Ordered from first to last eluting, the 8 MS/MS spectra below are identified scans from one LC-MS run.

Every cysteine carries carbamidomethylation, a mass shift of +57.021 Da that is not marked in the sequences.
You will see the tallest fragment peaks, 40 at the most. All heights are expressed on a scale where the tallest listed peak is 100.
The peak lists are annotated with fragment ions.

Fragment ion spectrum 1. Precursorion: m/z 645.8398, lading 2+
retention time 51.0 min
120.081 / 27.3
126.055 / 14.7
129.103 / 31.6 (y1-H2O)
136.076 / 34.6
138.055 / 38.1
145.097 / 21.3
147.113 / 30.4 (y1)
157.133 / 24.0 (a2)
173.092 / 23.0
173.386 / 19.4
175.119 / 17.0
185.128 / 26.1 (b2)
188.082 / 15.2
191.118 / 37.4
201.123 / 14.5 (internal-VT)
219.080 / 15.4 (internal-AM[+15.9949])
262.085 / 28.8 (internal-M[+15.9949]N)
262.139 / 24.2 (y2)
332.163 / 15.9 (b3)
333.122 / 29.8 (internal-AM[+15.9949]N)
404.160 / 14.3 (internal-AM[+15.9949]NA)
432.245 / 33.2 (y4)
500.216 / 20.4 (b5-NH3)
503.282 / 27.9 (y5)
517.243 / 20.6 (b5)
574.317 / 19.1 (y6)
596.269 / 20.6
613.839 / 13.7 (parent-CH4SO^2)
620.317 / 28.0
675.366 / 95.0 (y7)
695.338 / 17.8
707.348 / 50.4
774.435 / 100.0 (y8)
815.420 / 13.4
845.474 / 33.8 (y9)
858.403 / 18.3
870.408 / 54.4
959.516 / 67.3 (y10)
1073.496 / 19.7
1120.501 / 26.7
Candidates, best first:
1. LAM[+15.9949]NAVTAAGIDK - confident, 98%
Precursor mass error: +0.1 ppm | Neutral mass: 1289.665 Da
Likely co-fragmented peptide: TASYYSPYGQR (2+), giving b2 173.092, y1 175.119, y5 620.317, y6 707.348, y7 870.408, y9 1120.501

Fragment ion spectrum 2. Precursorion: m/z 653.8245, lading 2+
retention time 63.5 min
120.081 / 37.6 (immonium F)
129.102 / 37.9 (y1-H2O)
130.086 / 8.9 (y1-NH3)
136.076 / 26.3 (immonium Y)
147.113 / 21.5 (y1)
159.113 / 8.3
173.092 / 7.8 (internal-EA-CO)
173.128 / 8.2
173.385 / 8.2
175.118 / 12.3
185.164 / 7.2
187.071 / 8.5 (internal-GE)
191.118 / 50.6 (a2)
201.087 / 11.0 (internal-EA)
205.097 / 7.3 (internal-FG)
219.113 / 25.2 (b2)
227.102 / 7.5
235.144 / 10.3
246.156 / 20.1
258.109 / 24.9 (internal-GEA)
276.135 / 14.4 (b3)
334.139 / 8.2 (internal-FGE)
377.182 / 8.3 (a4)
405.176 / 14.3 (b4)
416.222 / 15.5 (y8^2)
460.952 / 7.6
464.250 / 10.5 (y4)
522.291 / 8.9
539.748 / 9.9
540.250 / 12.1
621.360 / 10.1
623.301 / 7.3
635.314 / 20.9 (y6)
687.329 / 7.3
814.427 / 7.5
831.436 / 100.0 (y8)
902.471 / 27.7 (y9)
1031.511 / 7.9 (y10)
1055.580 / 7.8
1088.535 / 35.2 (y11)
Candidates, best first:
1. AFGEAPVGNGPYK - confident, 99%
Precursor mass error: -0.7 ppm | Neutral mass: 1305.634 Da

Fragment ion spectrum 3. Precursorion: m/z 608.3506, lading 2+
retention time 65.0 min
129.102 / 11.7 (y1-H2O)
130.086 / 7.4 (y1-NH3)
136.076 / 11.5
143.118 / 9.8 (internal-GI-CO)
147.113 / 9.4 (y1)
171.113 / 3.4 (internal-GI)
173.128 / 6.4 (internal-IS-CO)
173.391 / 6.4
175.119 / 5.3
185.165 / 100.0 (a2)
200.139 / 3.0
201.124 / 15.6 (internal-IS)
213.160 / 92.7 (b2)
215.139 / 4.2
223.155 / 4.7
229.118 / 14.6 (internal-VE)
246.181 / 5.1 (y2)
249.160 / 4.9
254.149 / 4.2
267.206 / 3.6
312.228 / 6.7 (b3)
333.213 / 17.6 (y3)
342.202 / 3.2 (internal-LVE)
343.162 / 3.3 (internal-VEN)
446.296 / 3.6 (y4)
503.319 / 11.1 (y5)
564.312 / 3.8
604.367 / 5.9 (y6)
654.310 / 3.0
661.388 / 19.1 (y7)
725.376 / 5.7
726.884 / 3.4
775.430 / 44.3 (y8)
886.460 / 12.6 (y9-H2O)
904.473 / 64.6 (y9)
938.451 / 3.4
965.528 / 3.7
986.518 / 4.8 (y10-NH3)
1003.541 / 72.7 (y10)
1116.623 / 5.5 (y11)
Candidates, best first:
1. VLVENGTGISVK - confident, 99%
Precursor mass error: -0.3 ppm | Neutral mass: 1214.687 Da

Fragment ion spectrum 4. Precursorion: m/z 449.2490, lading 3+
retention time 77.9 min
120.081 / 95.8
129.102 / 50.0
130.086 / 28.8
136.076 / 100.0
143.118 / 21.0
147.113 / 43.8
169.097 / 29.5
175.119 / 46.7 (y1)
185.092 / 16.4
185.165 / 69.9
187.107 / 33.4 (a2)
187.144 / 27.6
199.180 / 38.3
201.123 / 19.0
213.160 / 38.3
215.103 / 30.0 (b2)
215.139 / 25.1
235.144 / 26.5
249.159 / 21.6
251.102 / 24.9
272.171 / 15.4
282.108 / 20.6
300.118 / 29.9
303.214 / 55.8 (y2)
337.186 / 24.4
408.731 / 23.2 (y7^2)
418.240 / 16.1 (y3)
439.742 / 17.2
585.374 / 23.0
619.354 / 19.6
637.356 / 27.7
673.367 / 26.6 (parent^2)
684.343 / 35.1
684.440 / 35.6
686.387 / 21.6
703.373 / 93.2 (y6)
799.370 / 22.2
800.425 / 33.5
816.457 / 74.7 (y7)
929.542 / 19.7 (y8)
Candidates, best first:
1. VDTTILGLDDKR - confident, 99%
Precursor mass error: +0.2 ppm | Neutral mass: 1344.725 Da

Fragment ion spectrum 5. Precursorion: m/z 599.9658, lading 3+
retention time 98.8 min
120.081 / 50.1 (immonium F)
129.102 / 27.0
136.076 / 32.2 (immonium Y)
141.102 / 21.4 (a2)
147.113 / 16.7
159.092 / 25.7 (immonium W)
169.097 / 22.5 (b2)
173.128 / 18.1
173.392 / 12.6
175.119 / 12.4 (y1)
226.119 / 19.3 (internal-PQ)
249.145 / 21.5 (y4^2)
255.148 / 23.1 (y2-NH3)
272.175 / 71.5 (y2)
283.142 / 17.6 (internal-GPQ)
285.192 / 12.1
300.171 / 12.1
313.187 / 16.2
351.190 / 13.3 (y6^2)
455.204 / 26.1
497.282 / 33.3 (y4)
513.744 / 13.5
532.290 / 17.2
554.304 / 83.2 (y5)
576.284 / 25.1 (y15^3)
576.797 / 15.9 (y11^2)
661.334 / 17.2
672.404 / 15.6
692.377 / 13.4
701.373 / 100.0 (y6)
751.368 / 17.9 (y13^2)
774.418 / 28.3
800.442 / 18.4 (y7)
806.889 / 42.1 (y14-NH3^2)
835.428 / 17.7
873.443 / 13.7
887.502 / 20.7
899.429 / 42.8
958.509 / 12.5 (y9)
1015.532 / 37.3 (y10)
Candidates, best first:
1. APQWYHGGTVFGPQPR - confident, 99%
Precursor mass error: +0.5 ppm | Neutral mass: 1796.876 Da

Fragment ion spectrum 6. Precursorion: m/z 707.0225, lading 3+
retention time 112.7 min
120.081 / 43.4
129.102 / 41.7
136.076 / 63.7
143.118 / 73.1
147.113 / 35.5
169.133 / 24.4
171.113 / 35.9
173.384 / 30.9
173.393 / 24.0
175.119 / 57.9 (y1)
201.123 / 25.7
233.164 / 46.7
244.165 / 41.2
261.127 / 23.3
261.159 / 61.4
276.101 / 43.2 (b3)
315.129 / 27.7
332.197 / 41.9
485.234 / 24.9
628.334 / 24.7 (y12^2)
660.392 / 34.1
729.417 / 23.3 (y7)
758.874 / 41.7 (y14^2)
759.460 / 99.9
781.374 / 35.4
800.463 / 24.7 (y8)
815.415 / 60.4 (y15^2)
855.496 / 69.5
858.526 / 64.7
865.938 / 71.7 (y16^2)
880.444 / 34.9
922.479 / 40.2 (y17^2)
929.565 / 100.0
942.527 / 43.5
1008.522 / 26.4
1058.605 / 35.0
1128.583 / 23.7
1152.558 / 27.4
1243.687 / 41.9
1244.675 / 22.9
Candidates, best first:
1. GAM[+15.9949]LTIM[+15.9949]NPDDKAGLEAALR - probable, 90%
Precursor mass error: +0.4 ppm | Neutral mass: 2118.046 Da

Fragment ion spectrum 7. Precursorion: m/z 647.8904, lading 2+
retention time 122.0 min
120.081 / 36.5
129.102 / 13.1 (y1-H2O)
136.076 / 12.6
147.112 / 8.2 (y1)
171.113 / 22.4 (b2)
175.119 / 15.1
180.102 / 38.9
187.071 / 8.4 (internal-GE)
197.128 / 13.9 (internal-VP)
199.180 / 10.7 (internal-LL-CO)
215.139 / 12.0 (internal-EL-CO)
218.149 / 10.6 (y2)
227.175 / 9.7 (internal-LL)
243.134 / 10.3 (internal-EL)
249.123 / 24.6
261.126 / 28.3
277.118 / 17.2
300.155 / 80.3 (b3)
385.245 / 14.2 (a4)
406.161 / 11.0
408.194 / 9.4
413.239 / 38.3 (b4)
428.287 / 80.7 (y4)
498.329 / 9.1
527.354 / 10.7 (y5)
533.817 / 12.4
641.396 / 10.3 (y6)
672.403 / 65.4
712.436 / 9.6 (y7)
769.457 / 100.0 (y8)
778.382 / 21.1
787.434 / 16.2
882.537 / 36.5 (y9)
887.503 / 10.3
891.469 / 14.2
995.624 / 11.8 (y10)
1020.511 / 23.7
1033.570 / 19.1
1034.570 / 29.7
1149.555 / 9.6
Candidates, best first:
1. LGELLGANVPLAK - confident, 99%
Precursor mass error: +0.5 ppm | Neutral mass: 1293.766 Da
Likely co-fragmented peptide: IM[+15.9949]FVDPSLTVR (2+), giving y1 175.119, b2 261.126, b3 408.194, y6 672.403, y7 787.434, b9 1020.511, y9 1033.570

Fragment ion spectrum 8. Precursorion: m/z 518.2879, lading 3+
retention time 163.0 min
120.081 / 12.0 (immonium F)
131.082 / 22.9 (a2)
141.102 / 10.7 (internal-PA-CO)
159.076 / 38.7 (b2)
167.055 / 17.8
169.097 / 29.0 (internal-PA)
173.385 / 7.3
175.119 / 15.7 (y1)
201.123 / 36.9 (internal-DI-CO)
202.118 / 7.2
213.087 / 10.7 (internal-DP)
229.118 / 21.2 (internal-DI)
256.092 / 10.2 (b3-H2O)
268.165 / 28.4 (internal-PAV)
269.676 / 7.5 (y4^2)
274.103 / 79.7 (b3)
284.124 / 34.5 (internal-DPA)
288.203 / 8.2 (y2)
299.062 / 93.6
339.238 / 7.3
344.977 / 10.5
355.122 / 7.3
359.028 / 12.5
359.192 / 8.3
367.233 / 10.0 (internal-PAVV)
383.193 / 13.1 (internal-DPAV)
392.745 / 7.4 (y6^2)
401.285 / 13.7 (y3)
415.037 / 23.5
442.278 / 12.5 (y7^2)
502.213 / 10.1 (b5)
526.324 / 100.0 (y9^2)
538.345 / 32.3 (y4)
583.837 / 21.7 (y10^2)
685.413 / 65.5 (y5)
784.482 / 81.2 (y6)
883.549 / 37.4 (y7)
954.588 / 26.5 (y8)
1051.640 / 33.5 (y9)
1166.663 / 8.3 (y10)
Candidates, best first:
1. TGDIDPAVVFHLIR - confident, 99%
Precursor mass error: +0.6 ppm | Neutral mass: 1551.842 Da

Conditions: Label-free metaproteomics of stool microbes from healthy volunteers and ulcerative colitis patients, run in parallel with 16S rRNA sequencing, to find proteins differing between the groups. A subset of samples was also enriched with a biotinylated fluorophosphonate probe to profile active serine hydrolases. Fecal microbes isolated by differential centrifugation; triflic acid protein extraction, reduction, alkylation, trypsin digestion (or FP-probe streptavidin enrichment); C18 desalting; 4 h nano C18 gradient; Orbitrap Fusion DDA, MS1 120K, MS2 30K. Experimental condition: organism: human gut microbiota; material: fecal microbes (stool). The sample was digested using trypsin. Acquired on Orbitrap Fusion with HCD.